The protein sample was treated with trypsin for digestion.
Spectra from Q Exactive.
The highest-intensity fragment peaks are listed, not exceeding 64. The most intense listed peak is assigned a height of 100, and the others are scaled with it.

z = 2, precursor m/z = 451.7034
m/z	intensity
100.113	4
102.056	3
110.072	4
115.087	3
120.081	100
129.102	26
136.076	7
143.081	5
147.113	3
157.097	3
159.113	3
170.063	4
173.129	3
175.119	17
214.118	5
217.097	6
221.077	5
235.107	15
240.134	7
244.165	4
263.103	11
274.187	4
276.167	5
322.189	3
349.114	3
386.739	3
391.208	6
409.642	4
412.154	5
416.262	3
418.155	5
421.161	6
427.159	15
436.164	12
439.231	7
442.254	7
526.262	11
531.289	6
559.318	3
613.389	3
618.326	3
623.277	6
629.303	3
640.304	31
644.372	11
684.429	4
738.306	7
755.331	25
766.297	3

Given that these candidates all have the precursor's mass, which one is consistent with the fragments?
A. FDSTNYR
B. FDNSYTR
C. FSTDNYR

B

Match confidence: 0.99
Assignments: immonium F = 120.081 | immonium Y = 136.076 | y1 = 175.119 | a2 = 235.107 | b2 = 263.103 | y2 = 276.167 | y3 = 439.231 | y4 = 526.262 | y5-17 = 623.277 | y5 = 640.304 | y6-17 = 738.306 | y6 = 755.331